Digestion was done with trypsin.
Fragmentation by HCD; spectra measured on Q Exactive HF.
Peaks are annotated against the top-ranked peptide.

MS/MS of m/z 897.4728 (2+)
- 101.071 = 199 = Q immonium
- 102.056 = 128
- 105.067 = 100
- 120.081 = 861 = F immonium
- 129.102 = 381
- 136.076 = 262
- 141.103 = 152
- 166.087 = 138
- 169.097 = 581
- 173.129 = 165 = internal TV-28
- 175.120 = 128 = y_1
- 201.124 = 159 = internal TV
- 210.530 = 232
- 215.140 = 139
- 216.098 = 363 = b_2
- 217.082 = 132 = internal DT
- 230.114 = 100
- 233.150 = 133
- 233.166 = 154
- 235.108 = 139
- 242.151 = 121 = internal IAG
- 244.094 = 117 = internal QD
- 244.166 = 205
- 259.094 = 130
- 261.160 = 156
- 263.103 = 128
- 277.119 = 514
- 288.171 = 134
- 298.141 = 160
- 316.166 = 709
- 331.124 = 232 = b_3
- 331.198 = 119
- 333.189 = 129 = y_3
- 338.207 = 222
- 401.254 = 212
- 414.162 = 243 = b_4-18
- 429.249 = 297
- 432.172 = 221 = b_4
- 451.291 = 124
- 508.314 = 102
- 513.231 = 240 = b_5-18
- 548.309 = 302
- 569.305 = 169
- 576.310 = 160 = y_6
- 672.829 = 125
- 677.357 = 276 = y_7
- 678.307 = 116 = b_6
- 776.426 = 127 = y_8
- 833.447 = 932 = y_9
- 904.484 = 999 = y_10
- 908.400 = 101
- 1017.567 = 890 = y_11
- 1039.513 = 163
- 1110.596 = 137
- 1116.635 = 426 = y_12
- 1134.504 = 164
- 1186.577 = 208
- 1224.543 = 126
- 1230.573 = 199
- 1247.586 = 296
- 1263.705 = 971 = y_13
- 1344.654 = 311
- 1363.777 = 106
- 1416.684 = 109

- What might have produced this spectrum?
  - SQDTVFVIAGVTGSVTGR, probability 99%

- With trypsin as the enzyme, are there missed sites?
  Count: 0.

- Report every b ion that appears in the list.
  b2, b3, b4 and b6.

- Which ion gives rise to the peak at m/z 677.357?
  m/z 677.357 is labelled y_7, which refers to the last 7 residues (TGSVTGR), charge 1+.

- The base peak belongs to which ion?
  m/z 904.484 corresponds to y_10, i.e. the last 10 residues (AGVTGSVTGR), charge 1+.